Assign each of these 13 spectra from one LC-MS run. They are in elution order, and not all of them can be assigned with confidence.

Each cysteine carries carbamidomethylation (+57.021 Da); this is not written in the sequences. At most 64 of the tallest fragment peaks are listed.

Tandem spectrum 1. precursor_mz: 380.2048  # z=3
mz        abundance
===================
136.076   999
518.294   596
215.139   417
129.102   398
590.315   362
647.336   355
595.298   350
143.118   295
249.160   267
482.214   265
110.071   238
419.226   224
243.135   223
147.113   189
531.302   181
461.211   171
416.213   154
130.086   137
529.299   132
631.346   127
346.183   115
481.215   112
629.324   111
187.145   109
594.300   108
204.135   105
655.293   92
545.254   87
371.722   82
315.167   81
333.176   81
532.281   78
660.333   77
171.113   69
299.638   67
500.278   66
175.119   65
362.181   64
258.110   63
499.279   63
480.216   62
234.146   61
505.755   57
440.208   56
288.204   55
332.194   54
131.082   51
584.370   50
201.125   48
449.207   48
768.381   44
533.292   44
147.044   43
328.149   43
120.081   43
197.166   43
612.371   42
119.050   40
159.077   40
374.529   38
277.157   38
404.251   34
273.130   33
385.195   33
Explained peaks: 175.119 y1, 346.183 y3, 461.211 y4, 299.638 y5^2, 655.293 y6, 328.149 y6^2, 768.381 y7, 505.755 y9^2, 440.208 y8-H2O^2, 234.146 b4-NH3^2, 374.529 prec-NH3^3, 110.071 imm(H)
Peptide: KLEIGHN[Deamidated]GNR [fairly high]
Formula: C47H79N17O16
Theoretical neutral mass: 1137.5891 Da
Precursor mass error: +3.1 ppm
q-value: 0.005
Measured neutral mass: 1137.593 Da
Order taken from the database: L2-E3, G8-N9

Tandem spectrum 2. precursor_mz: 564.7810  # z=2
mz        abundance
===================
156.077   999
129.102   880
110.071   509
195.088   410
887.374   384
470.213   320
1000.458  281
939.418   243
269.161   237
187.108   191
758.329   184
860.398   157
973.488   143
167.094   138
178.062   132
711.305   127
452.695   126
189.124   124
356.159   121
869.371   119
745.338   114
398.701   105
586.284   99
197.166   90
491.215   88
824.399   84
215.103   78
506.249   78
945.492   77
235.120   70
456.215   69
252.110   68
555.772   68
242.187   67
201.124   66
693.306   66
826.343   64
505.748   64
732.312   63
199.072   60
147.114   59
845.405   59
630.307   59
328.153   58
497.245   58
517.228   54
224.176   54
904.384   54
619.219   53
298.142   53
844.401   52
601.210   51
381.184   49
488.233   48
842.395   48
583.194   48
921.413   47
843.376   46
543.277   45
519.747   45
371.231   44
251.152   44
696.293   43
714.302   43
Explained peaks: 156.077 y1, 269.161 y2, 586.284 y5, 758.329 y7, 887.374 y8, 1000.458 y9, 242.187 b2, 371.231 b3, 543.277 b5, 630.307 b6, 860.398 b8, 973.488 b9, 251.152 y2-H2O, 869.371 y8-H2O, 224.176 b2-H2O, 842.395 b8-H2O, 843.376 b8-NH3, 945.492 a9, 555.772 prec-H2O^2, 110.071 imm(H)
Peptide: KLEGDSTELH [high]
Formula: C47H77N13O19
Theoretical neutral mass: 1127.5459 Da
Precursor mass error: +1.4 ppm
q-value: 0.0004
Measured neutral mass: 1127.547 Da
Order taken from the database: G4-D5, T7-E8

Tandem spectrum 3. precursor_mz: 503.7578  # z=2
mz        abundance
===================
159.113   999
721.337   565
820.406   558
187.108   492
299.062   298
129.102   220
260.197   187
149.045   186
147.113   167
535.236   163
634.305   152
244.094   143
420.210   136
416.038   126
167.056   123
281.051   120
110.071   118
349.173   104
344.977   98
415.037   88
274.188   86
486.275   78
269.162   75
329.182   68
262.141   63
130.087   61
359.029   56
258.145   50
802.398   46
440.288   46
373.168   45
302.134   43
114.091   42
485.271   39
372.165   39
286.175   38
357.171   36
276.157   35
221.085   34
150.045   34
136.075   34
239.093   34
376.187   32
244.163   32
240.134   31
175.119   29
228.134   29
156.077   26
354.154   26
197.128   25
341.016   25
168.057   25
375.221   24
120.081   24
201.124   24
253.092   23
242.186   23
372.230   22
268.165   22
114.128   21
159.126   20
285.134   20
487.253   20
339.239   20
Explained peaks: 147.113 y1, 262.141 y2, 349.173 y3, 420.210 y4, 535.236 y5, 634.305 y6, 721.337 y7, 820.406 y8, 187.108 b2, 286.175 b3, 129.102 y1-H2O, 130.087 y1-NH3, 802.398 y8-H2O, 268.165 b3-H2O, 159.113 a2, 302.134 internal SVD
Peptide: SVVSVDASDK [high]
Formula: C41H71N11O18
Theoretical neutral mass: 1005.4979 Da
Precursor mass error: +3.2 ppm
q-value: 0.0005
Measured neutral mass: 1005.501 Da
Order taken from the database: S1-V2

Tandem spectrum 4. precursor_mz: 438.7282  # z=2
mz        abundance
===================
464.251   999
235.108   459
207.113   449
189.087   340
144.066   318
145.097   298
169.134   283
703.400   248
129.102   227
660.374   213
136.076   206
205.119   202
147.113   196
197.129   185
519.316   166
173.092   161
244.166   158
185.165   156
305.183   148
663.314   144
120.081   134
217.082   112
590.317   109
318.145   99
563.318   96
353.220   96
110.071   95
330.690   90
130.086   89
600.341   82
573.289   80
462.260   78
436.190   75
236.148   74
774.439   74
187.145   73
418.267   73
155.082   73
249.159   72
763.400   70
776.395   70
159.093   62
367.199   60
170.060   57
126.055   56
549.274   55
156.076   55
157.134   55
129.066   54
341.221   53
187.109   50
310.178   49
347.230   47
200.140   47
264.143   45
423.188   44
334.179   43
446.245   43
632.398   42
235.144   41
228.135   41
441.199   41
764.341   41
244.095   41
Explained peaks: 147.113 y1, 310.178 y2, 367.199 y3, 464.251 y4, 563.318 y5, 660.374 y6, 330.690 y6^2, 217.082 b2, 129.102 y1-H2O, 130.086 y1-NH3, 189.087 a2, 318.145 internal PGY, 136.076 imm(Y)
Peptide: DTPVPGYK [high]
Formula: C40H61N9O13
Theoretical neutral mass: 875.4389 Da
Precursor mass error: +3.4 ppm
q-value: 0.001
Measured neutral mass: 875.442 Da
Order taken from the database: D1-T2

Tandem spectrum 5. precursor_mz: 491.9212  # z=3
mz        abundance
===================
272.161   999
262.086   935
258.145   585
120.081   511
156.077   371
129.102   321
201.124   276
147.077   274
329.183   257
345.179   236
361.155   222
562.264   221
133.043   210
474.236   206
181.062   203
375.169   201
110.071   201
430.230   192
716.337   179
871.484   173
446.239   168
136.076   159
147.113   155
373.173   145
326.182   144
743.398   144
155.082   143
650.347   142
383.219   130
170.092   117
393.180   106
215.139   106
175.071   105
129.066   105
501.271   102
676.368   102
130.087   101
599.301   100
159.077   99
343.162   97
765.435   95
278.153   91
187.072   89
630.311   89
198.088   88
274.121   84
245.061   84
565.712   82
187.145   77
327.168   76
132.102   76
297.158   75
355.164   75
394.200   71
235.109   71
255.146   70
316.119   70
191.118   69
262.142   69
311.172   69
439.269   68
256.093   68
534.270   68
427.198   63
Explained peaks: 147.113 y1, 262.142 y2, 430.230 y4, 501.271 y5, 630.311 y6, 743.398 y7, 871.484 y8, 650.347 y12^2, 175.071 b2, 129.102 y1-H2O, 130.087 y1-NH3, 147.077 a2
Peptide: SSGEEIKLEAPADK [fairly high]
Formula: C62H104N16O25
Theoretical neutral mass: 1472.7359 Da
Precursor mass error: +4.0 ppm
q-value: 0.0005
Measured neutral mass: 1472.742 Da
Order taken from the database: G3-I6, P11-A12

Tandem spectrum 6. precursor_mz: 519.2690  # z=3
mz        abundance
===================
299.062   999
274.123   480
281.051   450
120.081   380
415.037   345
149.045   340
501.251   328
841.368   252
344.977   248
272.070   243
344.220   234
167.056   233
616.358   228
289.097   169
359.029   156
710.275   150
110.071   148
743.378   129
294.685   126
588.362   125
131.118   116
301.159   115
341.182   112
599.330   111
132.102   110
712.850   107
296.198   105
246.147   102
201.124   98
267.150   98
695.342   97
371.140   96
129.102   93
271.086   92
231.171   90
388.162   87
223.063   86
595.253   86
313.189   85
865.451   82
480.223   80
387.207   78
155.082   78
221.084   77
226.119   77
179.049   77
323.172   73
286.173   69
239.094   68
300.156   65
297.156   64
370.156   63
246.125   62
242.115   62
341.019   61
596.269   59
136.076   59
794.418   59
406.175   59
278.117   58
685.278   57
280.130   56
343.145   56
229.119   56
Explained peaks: 132.102 y1, 685.278 y6, 343.145 y6^2, 841.368 y8, 616.358 b5, 712.850 b13^2, 229.119 y2-H2O, 599.330 b5-NH3, 588.362 a5, 110.071 imm(H), 120.081 imm(F)
Peptide: KRPSFVGVDHADDL [low]
Measured neutral mass: 1554.785 Da

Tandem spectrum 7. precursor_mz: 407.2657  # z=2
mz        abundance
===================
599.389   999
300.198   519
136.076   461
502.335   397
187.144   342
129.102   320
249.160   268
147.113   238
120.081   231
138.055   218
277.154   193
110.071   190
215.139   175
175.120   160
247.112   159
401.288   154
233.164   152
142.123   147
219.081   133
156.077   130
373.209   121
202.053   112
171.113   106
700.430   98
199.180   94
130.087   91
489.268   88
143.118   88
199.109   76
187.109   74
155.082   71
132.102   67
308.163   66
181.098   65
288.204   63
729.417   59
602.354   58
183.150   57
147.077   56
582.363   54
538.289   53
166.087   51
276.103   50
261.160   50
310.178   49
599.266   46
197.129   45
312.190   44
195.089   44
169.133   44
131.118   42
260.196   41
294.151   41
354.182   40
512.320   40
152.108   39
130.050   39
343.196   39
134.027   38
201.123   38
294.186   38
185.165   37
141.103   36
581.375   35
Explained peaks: 175.120 y1, 288.204 y2, 401.288 y3, 502.335 y4, 599.389 y5, 300.198 y5^2, 700.430 y6, 215.139 b2, 312.190 b3, 581.375 y5-H2O, 582.363 y5-NH3, 197.129 b2-H2O, 187.144 a2
Peptide: ITPTIIR [high]
Formula: C37H68N10O10
Theoretical neutral mass: 812.5120 Da
Precursor mass error: +6.0 ppm
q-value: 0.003
Measured neutral mass: 812.517 Da
Order taken from the database: none

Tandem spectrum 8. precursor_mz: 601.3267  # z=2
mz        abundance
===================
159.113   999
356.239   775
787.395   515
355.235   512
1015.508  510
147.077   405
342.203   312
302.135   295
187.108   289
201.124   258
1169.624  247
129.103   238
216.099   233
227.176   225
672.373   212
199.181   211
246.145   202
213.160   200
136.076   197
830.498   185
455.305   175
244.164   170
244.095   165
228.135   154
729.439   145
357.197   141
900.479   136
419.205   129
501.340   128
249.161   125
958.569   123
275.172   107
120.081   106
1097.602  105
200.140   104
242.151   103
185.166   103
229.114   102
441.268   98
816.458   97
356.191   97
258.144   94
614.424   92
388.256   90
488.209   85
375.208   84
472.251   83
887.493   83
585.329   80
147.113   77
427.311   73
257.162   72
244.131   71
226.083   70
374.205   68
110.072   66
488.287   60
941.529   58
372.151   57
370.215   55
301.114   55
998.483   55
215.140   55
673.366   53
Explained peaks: 147.113 y1, 275.172 y2, 388.256 y3, 501.340 y4, 614.424 y5, 830.498 y7, 244.095 b2, 372.151 b3, 129.103 y1-H2O, 257.162 y2-H2O, 258.144 y2-NH3, 941.529 y8-NH3, 226.083 b2-H2O, 216.099 a2
Peptide: NEQTDILIQK [fairly high]
Formula: C51H88N14O19
Theoretical neutral mass: 1200.6350 Da
Precursor mass error: +3.2 ppm
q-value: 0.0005
Measured neutral mass: 1200.639 Da
Order taken from the database: N1-E2, T4-D5

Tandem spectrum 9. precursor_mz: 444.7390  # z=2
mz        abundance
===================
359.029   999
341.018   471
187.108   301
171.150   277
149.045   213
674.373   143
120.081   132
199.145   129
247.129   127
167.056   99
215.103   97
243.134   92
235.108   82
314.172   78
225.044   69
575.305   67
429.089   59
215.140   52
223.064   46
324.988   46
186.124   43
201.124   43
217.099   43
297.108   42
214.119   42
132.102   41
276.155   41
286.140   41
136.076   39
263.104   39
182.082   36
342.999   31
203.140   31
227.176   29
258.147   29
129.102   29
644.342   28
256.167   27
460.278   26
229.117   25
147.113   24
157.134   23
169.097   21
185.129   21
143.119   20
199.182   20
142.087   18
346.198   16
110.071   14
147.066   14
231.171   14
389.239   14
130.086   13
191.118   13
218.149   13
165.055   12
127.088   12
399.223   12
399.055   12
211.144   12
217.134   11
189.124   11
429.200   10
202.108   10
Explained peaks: 147.113 y1, 276.155 y2, 389.239 y3, 460.278 y4, 575.305 y5, 674.373 y6, 215.103 b2, 314.172 b3, 429.200 b4, 129.102 y1-H2O, 130.086 y1-NH3, 258.147 y2-H2O, 187.108 a2
Peptide: DVVDAIEK [fairly high]
Formula: C38H65N9O15
Theoretical neutral mass: 887.4600 Da
Precursor mass error: +3.9 ppm
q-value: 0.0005
Measured neutral mass: 887.463 Da
Order taken from the database: D1-V2

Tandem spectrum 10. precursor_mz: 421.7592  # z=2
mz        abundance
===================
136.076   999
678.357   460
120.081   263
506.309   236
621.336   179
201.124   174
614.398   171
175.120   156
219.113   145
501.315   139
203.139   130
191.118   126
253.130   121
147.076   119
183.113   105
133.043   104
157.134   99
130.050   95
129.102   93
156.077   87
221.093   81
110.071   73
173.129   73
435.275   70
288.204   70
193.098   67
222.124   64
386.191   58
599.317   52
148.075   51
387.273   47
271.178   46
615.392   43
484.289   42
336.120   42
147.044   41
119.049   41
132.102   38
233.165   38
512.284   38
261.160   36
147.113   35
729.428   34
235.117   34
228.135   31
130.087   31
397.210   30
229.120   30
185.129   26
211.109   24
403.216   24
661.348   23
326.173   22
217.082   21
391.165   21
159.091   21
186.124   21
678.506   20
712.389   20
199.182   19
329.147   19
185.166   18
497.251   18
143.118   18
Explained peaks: 175.120 y1, 288.204 y2, 387.273 y3, 501.315 y4, 614.398 y5, 229.120 b2, 271.178 y2-NH3, 484.289 y4-NH3, 211.109 b2-H2O, 201.124 a2
Peptide: EVLNVIR [high]
Formula: C37H67N11O11
Theoretical neutral mass: 841.5022 Da
Precursor mass error: +2.0 ppm
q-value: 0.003
Measured neutral mass: 841.504 Da
Order taken from the database: E1-V2

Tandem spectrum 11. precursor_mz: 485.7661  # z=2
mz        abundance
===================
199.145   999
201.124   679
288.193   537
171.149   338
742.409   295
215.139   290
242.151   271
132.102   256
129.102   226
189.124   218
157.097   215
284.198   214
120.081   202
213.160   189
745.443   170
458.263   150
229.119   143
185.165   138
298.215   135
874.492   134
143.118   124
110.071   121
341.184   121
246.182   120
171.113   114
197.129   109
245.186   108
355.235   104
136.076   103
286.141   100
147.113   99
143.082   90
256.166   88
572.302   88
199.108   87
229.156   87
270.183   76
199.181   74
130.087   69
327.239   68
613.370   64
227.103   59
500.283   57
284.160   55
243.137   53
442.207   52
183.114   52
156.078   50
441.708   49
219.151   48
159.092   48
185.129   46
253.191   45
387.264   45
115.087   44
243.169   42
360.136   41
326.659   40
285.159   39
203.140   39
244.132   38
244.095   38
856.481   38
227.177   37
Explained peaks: 215.139 y2, 500.283 y4, 613.370 y5, 742.409 y6, 229.119 b2, 197.129 y2-H2O, 201.124 a2
Peptide: DLEIERPV [medium]
Measured neutral mass: 969.518 Da

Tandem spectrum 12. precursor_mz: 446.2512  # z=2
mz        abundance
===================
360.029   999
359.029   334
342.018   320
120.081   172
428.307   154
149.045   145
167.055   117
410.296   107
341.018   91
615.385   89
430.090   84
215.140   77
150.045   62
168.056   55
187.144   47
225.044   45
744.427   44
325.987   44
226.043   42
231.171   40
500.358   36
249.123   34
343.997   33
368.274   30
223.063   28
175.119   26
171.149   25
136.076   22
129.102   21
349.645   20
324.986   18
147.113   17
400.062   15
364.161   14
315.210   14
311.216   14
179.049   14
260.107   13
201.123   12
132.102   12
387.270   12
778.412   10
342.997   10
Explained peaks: 175.119 y1, 387.270 y3, 500.358 y4, 615.385 y5, 744.427 y6, 249.123 a2, 120.081 imm(F)
Peptide: FEDLLVR [fairly high]
Formula: C41H66N10O12
Theoretical neutral mass: 890.4862 Da
Precursor mass error: +1.9 ppm
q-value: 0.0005
Measured neutral mass: 890.488 Da
Order taken from the database: L5-V6

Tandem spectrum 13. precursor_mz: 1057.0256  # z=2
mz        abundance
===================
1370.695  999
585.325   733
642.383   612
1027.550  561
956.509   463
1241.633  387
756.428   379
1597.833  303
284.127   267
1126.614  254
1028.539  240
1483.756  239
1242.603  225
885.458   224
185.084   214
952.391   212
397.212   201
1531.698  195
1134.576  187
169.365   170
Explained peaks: 642.383 y6, 756.428 y7, 885.458 y8, 956.509 y9, 1027.550 y10, 1126.614 y11, 1241.633 y12, 1370.695 y13, 1483.756 y14, 1597.833 y15, 284.127 internal PDA, 397.212 internal PDAI
Peptide: SSQGGVNIEDVAAENPDAIVK [high]
Formula: C88H145N25O35
Theoretical neutral mass: 2112.0335 Da
Precursor mass error: +1.5 ppm
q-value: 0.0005
Measured neutral mass: 2112.037 Da
Order taken from the database: S1-V6, P16-K21

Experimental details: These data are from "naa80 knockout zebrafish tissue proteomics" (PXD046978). The sample under study is from Danio rerio. The sample: material: gut; genotype: wild type. The sample was digested using trypsin. The measurements used Orbitrap Exploris 480 as the mass spectrometer and HCD for fragmentation.